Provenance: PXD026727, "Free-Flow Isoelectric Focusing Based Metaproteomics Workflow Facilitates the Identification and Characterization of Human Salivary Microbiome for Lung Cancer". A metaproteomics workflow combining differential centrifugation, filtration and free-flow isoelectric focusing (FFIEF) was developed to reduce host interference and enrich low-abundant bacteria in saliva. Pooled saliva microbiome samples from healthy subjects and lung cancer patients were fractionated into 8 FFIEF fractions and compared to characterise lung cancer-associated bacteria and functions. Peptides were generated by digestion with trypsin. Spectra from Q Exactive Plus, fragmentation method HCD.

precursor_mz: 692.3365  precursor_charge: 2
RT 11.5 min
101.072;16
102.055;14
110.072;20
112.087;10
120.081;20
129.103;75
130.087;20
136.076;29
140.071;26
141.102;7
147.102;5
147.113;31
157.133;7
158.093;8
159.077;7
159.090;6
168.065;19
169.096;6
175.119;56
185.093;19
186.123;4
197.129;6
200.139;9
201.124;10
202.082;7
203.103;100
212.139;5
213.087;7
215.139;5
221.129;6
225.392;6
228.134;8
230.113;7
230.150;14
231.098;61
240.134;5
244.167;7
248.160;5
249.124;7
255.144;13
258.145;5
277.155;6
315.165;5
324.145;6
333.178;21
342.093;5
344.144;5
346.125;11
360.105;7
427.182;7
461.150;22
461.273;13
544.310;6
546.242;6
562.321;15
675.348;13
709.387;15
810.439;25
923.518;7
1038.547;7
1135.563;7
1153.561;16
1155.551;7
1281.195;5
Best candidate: TEDDLTFTKGEK
Conf.: firm, 99%
Next best: none found
Modifications: none | Calculated mass: 1382.6565 Da | Mass error: +1.4 ppm | Intensity explained: 59% | Bond coverage: 9 of 11 | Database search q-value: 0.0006 | Measured neutral mass: 1382.658 Da | Order not shown by the fragments: T1-E2, G10-E11
Explained peaks:
101.072;16 (none)
102.055;14 (Imm-E)
110.072;20 (none)
112.087;10 (none)
120.081;20 (Imm-F)
129.103;75 (y1-H2O)
130.087;20 (y1-NH3)
136.076;29 (none)
140.071;26 (none)
141.102;7 (none)
147.102;5 (none)
147.113;31 (y1)
157.133;7 (none)
158.093;8 (none)
159.077;7 (none)
159.090;6 (none)
168.065;19 (none)
169.096;6 (none)
175.119;56 (none)
185.093;19 (none)
186.123;4 (KG internal)
197.129;6 (LT-H2O internal)
200.139;9 (none)
201.124;10 (none)
202.082;7 (none)
203.103;100 (a2)
212.139;5 (TK-H2O internal)
213.087;7 (b2-H2O)
215.139;5 (LT internal)
221.129;6 (TF-CO internal)
225.392;6 (none)
228.134;8 (none)
230.113;7 (none)
230.150;14 (TK internal)
231.098;61 (b2)
240.134;5 (none)
244.167;7 (none)
248.160;5 (none)
249.124;7 (TF internal)
255.144;13 (none)
258.145;5 (y2-H2O)
277.155;6 (none)
315.165;5 (y3-H2O)
324.145;6 (none)
333.178;21 (y3)
342.093;5 (EDD-H2O internal)
344.144;5 (DDL internal)
346.125;11 (b3)
360.105;7 (EDD internal)
427.182;7 (none)
461.150;22 (b4)
461.273;13 (y4)
544.310;6 (y5-H2O)
546.242;6 (b10-NH3++)
562.321;15 (y5)
675.348;13 (none)
709.387;15 (y6)
810.439;25 (y7)
923.518;7 (y8)
1038.547;7 (y9)
1135.563;7 (y10-H2O)
1153.561;16 (none)
1155.551;7 (none)
1281.195;5 (none)